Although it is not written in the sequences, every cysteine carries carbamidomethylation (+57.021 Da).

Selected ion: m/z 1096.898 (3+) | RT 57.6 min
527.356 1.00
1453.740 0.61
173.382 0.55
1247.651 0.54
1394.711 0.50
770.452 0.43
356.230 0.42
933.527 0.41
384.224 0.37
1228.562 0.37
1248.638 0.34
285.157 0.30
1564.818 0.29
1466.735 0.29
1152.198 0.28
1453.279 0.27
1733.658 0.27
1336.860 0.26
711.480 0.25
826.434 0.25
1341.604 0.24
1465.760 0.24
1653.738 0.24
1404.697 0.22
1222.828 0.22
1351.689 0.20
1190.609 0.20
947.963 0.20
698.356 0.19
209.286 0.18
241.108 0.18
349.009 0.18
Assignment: GVAGVPGTTEVLQSADEIVAFGEQYGWPVAIK
Confidence: very likely, 90%
Molecular formula: C150H230N36O47; Calculated mass: 3287.6714 Da; Source protein: biotin carboxylase (accA1, A0A0D8FYI1); Species: Ferrimicrobium acidiphilum; Specificity: one end was not made by the enzyme; Residues the ladder does not order: G1-G4, G7-I18, E23-Q24, G26-W27, P28-K32
Labelled peaks: b4 285.157; a5 356.230; b5 384.224; y5 527.356; y7 770.452; y8 933.527; y10 1190.609; y11 1247.651; y12 1394.711; y26^2 1404.697; y13 1465.760; y14 1564.818

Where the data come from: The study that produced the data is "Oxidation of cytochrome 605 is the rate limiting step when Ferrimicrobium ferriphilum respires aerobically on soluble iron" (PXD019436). This sample is of Ferrimicrobium acidiphilum DSM 19497 origin. Sample conditions: strain: DSM 19497; material: cells. Protease used: trypsin. Peptides were fragmented with HCD and the spectra were recorded on Orbitrap Fusion.